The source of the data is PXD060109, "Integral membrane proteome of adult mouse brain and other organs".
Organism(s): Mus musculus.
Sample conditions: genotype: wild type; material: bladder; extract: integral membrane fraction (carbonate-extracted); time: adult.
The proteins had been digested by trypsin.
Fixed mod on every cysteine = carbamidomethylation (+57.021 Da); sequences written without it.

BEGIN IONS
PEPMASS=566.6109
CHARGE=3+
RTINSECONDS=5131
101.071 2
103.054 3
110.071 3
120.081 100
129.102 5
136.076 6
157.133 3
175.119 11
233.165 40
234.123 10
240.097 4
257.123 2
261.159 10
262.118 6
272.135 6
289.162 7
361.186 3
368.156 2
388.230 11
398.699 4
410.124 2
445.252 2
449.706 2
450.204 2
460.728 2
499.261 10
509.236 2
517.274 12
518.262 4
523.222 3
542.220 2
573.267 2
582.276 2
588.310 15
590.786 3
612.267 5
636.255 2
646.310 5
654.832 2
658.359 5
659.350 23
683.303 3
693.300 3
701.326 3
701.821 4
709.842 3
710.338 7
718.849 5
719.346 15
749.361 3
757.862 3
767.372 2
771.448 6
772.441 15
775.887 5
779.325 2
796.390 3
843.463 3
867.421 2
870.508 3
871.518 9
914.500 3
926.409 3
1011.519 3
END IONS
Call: unknown
Measured neutral mass: 1696.811 Da